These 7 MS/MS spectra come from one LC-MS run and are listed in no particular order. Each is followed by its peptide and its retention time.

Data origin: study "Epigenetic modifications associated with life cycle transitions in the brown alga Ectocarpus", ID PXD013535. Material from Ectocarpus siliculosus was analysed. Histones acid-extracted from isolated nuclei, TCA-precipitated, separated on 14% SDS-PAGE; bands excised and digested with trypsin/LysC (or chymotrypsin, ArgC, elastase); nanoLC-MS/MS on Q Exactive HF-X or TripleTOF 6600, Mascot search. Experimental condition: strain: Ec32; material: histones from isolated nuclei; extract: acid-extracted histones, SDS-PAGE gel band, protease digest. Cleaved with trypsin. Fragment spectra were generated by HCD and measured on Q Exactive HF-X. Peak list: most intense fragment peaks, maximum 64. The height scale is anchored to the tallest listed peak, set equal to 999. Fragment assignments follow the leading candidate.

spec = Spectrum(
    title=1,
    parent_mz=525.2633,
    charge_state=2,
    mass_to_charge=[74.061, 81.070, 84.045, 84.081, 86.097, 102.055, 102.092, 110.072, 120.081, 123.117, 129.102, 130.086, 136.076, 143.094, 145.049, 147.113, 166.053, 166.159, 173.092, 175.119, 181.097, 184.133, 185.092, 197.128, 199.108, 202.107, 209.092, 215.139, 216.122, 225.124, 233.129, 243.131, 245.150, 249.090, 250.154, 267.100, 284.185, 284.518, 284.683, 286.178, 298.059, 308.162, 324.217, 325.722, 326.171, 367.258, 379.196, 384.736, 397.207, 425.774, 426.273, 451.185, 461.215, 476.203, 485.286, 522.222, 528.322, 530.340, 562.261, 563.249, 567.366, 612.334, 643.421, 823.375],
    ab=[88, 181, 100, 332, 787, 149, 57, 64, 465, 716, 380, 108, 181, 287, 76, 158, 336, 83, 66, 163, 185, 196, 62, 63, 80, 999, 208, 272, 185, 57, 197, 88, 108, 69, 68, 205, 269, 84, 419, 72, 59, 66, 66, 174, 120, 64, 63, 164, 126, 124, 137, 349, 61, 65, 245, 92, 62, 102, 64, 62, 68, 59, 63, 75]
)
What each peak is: 74.06 immonium T; 84.05 immonium E-H2O; 86.10 immonium L/I; 102.06 a1; 166.05 y1; 215.14 a2; 225.12 b2-H2O; 243.13 b2; 249.09 y2-H2O; 267.10 y2; 286.18 internal LTA; 326.17 b3-H2O; 397.21 b4-H2O; 451.19 y4; 522.22 y5
Proposed peptides: {"ELTALAPSTM(ox)": "99%"}
Retention time: 58.7 min

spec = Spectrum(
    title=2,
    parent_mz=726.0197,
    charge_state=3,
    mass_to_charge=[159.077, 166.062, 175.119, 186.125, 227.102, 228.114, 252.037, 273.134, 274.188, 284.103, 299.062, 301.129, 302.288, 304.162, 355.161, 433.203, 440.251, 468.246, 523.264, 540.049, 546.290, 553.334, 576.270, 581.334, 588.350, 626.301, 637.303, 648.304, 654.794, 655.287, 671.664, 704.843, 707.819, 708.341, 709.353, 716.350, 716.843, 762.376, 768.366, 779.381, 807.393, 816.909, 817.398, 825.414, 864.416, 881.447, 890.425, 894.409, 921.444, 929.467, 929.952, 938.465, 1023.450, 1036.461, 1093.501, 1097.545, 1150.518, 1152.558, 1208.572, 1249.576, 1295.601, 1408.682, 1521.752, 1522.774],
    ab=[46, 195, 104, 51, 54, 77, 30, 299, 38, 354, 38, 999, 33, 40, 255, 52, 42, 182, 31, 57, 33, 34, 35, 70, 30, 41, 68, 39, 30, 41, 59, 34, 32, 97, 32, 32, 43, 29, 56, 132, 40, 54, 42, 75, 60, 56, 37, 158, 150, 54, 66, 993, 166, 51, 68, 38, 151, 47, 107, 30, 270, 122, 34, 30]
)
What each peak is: 175.12 y1; 186.13 internal GK; 227.10 internal PE; 273.13 a2; 301.13 b2; 355.16 internal PEQ; 468.25 internal PEQI; 523.26 y4; 576.27 y10++; 581.33 internal PEQII; 637.30 y5; 648.30 y12++; 655.29 b5; 671.66 y18+++; 704.84 y13++; 708.34 y6; 768.37 b6; 779.38 y7; 816.91 y15-NH3++; 825.41 y15++; 864.42 b7-NH3; 881.45 b7; 894.41 y8; 929.47 y17-H2O++; 929.95 y17-NH3++; 938.47 y17++; 1023.45 y9; 1208.57 y11; 1295.60 y12; 1408.68 y13; 1521.75 y14
Proposed peptides: {"YHPEQIISGKEDAANNYAR": "99%"}
Retention time: 38.7 min

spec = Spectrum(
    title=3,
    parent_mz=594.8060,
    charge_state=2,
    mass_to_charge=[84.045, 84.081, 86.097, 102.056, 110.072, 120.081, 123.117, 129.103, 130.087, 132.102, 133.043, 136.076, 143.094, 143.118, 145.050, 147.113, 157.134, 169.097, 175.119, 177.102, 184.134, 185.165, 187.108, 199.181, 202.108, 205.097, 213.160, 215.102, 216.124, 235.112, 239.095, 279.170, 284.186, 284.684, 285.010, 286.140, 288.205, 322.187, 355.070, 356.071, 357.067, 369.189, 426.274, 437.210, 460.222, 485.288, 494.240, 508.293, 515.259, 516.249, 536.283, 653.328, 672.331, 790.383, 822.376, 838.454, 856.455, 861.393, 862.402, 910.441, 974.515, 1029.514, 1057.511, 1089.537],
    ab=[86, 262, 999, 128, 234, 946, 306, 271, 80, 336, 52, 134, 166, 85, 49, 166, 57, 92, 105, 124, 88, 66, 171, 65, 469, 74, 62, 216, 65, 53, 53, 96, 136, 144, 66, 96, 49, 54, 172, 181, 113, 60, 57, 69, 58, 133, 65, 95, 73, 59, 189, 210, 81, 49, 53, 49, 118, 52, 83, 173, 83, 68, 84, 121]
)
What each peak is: 86.10 immonium L/I; 110.07 immonium H; 120.08 immonium F; 132.10 y1; 136.08 immonium Y; 177.10 internal GF-CO; 187.11 a2; 205.10 internal GF; 215.10 b2; 279.17 y2; 286.14 b3; 322.19 internal AIH; 536.28 b5; 653.33 y6; 790.38 y7; 910.44 b9; 974.52 y9; 1029.51 a10; 1057.51 b10; 1089.54 y10
Proposed peptides: {"VDAIHPGYGFL": "99%"}
Retention time: 71.1 min

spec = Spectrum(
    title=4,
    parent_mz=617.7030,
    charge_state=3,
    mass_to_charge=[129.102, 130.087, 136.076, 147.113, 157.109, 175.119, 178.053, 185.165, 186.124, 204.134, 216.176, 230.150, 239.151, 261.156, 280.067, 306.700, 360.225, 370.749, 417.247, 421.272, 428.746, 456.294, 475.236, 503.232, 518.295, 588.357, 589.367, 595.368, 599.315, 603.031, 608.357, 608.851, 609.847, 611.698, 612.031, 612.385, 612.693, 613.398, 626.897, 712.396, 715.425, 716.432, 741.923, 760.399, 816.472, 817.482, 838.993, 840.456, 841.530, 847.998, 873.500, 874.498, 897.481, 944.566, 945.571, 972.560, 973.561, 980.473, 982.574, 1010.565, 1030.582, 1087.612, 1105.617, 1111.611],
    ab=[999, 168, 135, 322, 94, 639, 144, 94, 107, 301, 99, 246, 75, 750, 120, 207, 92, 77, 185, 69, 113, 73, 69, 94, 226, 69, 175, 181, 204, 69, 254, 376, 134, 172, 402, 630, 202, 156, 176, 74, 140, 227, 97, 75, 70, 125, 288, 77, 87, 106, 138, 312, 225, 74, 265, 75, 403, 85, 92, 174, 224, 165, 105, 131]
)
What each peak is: 157.11 y1-H2O; 175.12 y1; 185.17 a2; 306.70 y5++; 370.75 y6++; 421.27 y7++; 595.37 y5-NH3; 599.32 b5; 611.70 precursor-H2O+++; 612.03 precursor-NH3+++; 626.90 y11++; 712.40 b6; 741.92 y13++; 838.99 b15++; 840.46 b7; 841.53 y7; 897.48 b8; 982.57 a9; 1010.57 b9; 1111.61 b10
Proposed peptides: {"VLRDN(deam)IQGITKPAIRR": "98%"}
Retention time: 38.8 min

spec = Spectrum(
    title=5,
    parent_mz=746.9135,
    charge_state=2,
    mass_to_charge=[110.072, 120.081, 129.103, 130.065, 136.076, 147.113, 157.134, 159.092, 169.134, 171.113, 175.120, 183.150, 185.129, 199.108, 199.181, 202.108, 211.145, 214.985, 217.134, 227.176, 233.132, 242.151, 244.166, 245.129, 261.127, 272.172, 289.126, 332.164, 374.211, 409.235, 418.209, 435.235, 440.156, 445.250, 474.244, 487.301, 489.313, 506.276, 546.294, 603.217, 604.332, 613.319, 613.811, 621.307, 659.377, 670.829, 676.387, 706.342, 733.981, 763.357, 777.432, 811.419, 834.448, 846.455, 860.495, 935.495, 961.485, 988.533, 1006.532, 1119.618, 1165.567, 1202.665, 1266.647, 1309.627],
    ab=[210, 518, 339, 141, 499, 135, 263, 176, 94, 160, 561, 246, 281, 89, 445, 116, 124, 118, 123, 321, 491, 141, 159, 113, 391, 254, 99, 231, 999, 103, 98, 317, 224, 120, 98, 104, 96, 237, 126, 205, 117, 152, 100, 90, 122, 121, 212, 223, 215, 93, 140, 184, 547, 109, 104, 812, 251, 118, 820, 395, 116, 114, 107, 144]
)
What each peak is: 136.08 immonium Y; 157.13 internal IA-CO; 171.11 internal GI; 175.12 y1; 185.13 internal IA; 199.18 a2; 227.18 b2; 233.13 internal IM(ox)-CO; 242.15 internal GIA; 261.13 internal IM(ox); 332.16 internal M(ox)IA; 374.21 b3; 418.21 y3-NH3; 435.24 y3; 445.25 internal IM(ox)IA; 487.30 b4; 506.28 y4; 659.38 b6; 777.43 y7; 834.45 y8; 935.50 y9; 988.53 y10-H2O; 1006.53 y10; 1119.62 y11; 1266.65 y12
Proposed peptides: {"LIM(ox)IATGTGIAPYR": "99%"}
Retention time: 64.3 min

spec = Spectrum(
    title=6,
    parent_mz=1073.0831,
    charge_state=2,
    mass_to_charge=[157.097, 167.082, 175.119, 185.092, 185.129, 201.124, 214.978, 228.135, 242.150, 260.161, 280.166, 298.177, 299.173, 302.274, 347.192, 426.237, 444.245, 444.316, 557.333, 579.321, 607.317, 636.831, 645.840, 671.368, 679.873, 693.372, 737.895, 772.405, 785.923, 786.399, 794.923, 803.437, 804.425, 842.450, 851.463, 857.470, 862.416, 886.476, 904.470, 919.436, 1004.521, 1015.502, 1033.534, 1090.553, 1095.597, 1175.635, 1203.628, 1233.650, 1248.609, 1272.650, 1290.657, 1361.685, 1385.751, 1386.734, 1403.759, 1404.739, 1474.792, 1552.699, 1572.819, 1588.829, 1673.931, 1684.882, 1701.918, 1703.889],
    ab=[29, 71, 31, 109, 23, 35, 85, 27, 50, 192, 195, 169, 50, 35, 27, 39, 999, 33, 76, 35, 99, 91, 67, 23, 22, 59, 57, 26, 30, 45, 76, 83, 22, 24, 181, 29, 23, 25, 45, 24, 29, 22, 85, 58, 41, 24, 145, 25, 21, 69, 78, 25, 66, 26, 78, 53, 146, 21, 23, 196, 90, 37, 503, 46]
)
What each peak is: 157.10 internal PS-CO; 167.08 internal PS-H2O; 185.09 internal PS; 185.13 internal LA; 201.12 internal VT; 228.14 internal QV; 242.15 b2; 260.16 y2; 280.17 internal PVT-H2O; 298.18 internal PVT; 299.17 internal LAN; 347.19 y3; 426.24 y4-H2O; 444.25 y4; 557.33 y5; 579.32 a5; 607.32 b5; 636.83 b12-H2O++; 645.84 b12++; 671.37 y6; 693.37 b13-H2O++; 737.90 b14++; 785.92 b15-H2O++; 786.40 b15-NH3++; 794.92 b15++; 803.44 b7; 842.45 b16-H2O++; 851.46 b16++; 886.48 b8-H2O; 1033.53 b9; 1090.55 b10; 1095.60 y11-NH3; 1175.64 a11; 1203.63 b11; 1272.65 b12-H2O; 1290.66 b12; 1385.75 b13-H2O; 1386.73 b13-NH3; 1403.76 b13; 1474.79 b14; 1588.83 b15; 1673.93 a16; 1684.88 b16-NH3; 1701.92 b16
Proposed peptides: {"LQVEHPVTEGLSLANLPSIQ": "99%"}
Retention time: 83.0 min

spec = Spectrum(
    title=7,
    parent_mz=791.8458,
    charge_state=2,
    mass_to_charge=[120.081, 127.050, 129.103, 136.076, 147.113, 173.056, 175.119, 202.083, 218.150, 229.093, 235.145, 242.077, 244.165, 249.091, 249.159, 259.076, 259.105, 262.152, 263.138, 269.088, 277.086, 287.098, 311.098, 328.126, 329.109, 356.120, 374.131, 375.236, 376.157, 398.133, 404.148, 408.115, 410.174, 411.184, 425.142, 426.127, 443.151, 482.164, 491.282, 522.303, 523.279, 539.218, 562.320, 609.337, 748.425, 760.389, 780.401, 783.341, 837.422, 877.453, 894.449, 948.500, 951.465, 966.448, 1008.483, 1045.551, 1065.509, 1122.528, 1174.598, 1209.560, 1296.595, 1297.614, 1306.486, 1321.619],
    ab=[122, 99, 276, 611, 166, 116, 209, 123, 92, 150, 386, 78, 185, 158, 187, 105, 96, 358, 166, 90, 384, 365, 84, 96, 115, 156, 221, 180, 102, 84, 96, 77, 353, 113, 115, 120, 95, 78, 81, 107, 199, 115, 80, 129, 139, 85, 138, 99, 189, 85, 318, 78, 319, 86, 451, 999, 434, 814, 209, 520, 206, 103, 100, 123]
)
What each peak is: 120.08 immonium F; 173.06 b2; 175.12 y1; 202.08 internal NS; 229.09 internal GGN; 259.11 a3; 262.15 y2; 269.09 b3-H2O; 287.10 b3; 356.12 b4-H2O; 374.13 b4; 375.24 y3; 443.15 b5-H2O; 522.30 y4; 609.34 y5; 780.40 y7; 783.34 precursor-NH3++; 837.42 y8; 894.45 y9; 951.47 y10; 1008.48 y11; 1065.51 y12; 1122.53 y13; 1209.56 y14; 1296.60 y15
Proposed peptides: {"N(deam)GNSSGGGGGGGNSFLSR": "95%"}
Retention time: 44.0 min